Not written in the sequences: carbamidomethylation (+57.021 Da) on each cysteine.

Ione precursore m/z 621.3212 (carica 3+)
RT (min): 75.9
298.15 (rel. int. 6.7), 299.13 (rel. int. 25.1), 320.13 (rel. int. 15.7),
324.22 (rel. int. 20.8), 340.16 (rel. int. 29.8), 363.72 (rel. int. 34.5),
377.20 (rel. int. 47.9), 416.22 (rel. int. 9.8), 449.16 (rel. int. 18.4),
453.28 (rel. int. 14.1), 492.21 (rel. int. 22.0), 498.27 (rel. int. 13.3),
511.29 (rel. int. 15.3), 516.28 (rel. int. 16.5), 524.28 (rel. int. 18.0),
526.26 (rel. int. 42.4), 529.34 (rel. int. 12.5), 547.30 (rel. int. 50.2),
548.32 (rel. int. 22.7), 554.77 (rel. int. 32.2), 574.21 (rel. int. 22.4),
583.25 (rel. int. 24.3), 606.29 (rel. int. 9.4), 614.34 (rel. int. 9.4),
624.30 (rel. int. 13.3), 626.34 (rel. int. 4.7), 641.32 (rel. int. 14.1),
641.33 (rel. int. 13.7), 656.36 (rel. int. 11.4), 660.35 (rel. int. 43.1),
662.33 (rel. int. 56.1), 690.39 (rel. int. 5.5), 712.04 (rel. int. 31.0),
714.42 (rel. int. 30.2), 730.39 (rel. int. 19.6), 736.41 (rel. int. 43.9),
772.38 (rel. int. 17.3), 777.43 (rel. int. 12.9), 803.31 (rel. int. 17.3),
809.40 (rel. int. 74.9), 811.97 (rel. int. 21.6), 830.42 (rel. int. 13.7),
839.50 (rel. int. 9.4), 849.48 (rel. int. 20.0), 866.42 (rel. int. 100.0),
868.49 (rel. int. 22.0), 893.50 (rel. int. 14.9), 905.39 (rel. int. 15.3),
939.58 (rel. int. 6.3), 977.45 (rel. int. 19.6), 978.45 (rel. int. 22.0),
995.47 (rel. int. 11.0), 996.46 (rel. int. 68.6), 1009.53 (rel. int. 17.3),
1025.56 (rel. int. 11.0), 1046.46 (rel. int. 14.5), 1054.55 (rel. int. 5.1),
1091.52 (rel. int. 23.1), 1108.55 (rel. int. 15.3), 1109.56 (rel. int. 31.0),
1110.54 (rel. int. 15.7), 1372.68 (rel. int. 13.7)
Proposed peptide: VSQTQPIIEGFDGLMAR
Match probability: 99%
Precursor error: +0.7 ppm; Measured neutral mass: 1860.942 Da; Residues whose order the peaks leave open: V1-T4, Q5-P6, M15-R17
Peak labels:
377.20: y3+
547.30: y5+
662.33: y6+
809.40: y7+
866.42: y8+
995.47: y9+
1108.55: y10+
554.77: y10++
416.22: b4+
641.33: b6+
1372.68: b13+
977.45: y9-H2O+
978.45: y9-NH3+
1091.52: y10-NH3+
526.26: b5-H2O+
624.30: b6-NH3+
736.41: b7-H2O+
849.48: b8-H2O+
320.13: internal-GFD
449.16: internal-EGFD
453.28: internal-PIIE

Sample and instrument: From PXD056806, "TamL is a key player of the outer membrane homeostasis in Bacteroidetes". The material is from Flavobacterium johnsoniae. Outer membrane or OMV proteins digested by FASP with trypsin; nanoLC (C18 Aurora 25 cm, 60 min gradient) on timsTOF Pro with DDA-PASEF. Conditions of this sample: medium: CYE medium. Enzymatic digestion was performed using trypsin. The peptides were measured on timsTOF Pro.